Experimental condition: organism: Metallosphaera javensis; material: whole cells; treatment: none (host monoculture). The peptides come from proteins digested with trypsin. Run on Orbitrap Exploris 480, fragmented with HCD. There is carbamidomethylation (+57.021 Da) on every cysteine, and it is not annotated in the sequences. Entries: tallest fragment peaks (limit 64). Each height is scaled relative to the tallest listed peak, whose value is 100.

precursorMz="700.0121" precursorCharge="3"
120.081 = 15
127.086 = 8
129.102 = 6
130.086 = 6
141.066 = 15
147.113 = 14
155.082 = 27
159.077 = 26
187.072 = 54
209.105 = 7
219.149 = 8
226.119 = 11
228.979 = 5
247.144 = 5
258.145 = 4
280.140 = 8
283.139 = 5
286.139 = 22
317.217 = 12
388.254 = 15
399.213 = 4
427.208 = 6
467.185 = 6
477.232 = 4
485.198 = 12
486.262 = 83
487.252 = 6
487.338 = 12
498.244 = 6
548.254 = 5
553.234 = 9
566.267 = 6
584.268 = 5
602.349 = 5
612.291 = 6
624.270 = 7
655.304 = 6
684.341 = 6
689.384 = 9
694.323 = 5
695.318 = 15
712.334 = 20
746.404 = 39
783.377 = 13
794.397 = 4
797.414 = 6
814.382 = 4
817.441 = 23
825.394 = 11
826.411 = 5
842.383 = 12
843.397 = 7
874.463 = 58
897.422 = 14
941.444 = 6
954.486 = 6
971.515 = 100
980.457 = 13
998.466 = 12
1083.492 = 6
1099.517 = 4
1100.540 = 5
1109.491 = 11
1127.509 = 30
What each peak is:
147.113	y(1) +K
317.217	y(3) +GI
388.254	y(4) +A
602.349	y(6) +DV
689.384	y(7) +S
746.404	y(8) +G
817.441	y(9) +A
874.463	y(10) +G
971.515	y(11) +P
486.262	y(11)++
187.072	b(2) +GE
286.139	b(3) +V
712.334	b(7)
783.377	b(8) +A
897.422	b(9) +N
998.466	b(10) +T
1127.509	b(11) +E
129.102	y(1)-H2O
130.086	y(1)-NH3
954.486	y(11)-NH3
980.457	b(10)-H2O
1109.491	b(11)-H2O
159.077	a(2)
258.145	a(3)
684.341	a(7)
1099.517	a(11)
127.086	PG-CO internal
155.082	PG internal
219.149	VF-CO internal
226.119	PGA internal
247.144	VF internal
280.140	AAH internal
283.139	PGAG internal
427.208	FAAH internal
485.198	PGAGSD internal
120.081	immonium F
Suggested sequence: GEVFAAHANTEPGAGSDVAGIK
Confidence: confident, 99%
Other candidates: nothing close
PTMs: none | Molecular formula: C90H140N26O32 | Calculated mass: 2097.0127 Da | Precursor mass error: +0.8 ppm | Matched intensity: 79% | Precursor neutral mass: 2097.014 Da | Order not fixed by the main ion series: G1-E2, F4-H7, D17-V18, G20-I21